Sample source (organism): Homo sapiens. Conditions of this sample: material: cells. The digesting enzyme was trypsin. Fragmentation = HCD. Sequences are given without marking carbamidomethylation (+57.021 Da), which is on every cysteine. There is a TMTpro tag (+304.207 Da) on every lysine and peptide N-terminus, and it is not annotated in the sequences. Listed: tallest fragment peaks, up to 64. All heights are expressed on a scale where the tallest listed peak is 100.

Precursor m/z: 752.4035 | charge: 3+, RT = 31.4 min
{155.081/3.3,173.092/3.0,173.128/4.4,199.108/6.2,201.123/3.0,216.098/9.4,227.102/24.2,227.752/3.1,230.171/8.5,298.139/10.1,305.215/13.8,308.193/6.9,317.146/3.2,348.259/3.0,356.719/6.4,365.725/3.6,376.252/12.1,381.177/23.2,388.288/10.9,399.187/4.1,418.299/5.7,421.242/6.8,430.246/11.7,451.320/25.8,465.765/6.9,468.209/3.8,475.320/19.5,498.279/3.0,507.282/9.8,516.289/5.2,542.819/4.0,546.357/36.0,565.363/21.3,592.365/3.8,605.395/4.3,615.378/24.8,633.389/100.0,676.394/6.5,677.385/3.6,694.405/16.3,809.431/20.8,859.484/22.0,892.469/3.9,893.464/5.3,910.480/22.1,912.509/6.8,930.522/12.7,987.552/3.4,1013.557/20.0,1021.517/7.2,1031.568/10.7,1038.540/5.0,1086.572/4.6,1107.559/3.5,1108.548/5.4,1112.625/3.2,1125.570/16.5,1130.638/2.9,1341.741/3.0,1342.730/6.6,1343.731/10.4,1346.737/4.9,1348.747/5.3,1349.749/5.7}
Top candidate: AVASPEATVSQTDENK
Confidence in the match: secure, 99%
Modifications: only the fixed ones; Molecular formula: C83[13C]14H161N21[15N]4O35; Mass error: -2.3 ppm; Intensity explained: 75%; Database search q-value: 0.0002; Order taken from the database: P5-E6
Explained peaks: 155.081 [internal AT-H2O]; 173.092 [internal AT]; 173.128 [internal TV-CO]; 199.108 [internal PE-CO]; 201.123 [internal TV]; 216.098 [internal SQ]; 227.102 [internal PE]; 298.139 [internal PEA]; 305.215 [tag ion]; 317.146 [internal SQT]; 348.259 [a1]; 376.252 [b1]; 399.187 [internal PEAT]; 451.320 [y1]; 475.320 [b2]; 546.357 [b3]; 565.363 [y2]; 605.395 [a4]; 615.378 [b4-H2O]; 633.389 [b4]; 676.394 [y3-H2O]; 677.385 [y3-NH3]; 694.405 [y3]; 809.431 [y4]; 859.484 [b6]; 892.469 [y5-H2O]; 910.480 [y5]; 912.509 [b7-H2O]; 930.522 [b7]; 1013.557 [b8-H2O]; 1021.517 [y6-NH3]; 1031.568 [b8]; 1038.540 [y6]; 1107.559 [y7-H2O]; 1108.548 [y7-NH3]; 1112.625 [b9-H2O]; 1125.570 [y7]; 1130.638 [b9]